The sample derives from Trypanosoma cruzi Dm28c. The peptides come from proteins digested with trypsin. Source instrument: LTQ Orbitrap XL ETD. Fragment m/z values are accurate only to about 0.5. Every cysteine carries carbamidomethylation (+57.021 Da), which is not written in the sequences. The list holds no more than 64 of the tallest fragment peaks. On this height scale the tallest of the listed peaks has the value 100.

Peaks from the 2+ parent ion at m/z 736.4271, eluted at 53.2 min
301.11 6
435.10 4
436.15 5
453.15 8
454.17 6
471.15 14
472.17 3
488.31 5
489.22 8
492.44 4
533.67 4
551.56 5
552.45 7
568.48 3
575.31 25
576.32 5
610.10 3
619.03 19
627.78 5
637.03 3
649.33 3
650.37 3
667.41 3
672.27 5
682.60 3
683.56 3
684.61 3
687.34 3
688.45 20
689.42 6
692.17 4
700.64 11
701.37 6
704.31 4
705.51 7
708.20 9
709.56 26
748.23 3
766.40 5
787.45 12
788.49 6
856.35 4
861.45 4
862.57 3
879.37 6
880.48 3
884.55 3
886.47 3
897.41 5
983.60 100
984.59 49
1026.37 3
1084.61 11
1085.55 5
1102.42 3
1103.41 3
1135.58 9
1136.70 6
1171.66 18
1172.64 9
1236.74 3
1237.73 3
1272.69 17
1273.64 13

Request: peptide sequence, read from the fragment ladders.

A precursor at m/z 736.4271 with charge 2+ means a neutral mass of 1470.840 Da.

The y-ion series, read from the C-terminus, with a start of 19.018 (water plus a proton):
y? 488.31: +469.29 = a stretch that the mass alone does not identify
y? 575.31: +87.00 = S
y? 688.45: +113.14 = L/I
y? 787.45: +99.00 = V
y? 886.47: +99.02 = V
y? 983.60: +97.13 = P
y? 1084.61: +101.01 = T
y? 1171.66: +87.05 = S
y? 1272.69: +101.03 = T
Last y ion to whole peptide (MH+): 199.16 = a gap that may be A + K/Q (this step gives no order)

For the b series, read from the N-terminus and start from a proton (1.007):
b? 301.11: +300.10 = a gap that may be H + Y, or N + W (this step gives no order)
b? 489.22: +188.11 = a gap that may be G + M, or S + T (this step gives no order)
b? 897.41: +408.19 = a stretch that the mass alone does not identify
b? 1085.55: +188.14 = a gap that may be G + M, or S + T (this step gives no order)
Difference between MH+ less water and the last b ion: 368.29 = a stretch that the mass alone does not identify

Between the cleavages of b 1085.55 and y 488.31, by the precursor mass: 101.01 = T

Combined: <199.16>TSTPVVLST<368.29>. These steps give only the mass of each gap. I and L are not distinguished.

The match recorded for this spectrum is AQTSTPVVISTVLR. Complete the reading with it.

The gap of 199.16 is AQ, calculated 199.096.
The gap of 368.29 is VLR, calculated 368.254.
Its calculated mass is 1470.841 Da, and the precursor gives 1470.840.

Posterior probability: 0.99
Annotation: b3 = 301.11, b5-H2O = 471.15, y4 = 488.31, b5 = 489.22, y5 = 575.31, y5 isotope = 576.32, y6 = 688.45, y6 isotope = 689.42, b8-H2O = 766.40, y7 = 787.45, y7 isotope = 788.49, b9-H2O = 879.37, y8 = 886.47, b9 = 897.41, y9 = 983.60, y10 = 1084.61, b11 = 1085.55, y11 = 1171.66, y11 isotope = 1172.64, y12 = 1272.69, y12 isotope = 1273.64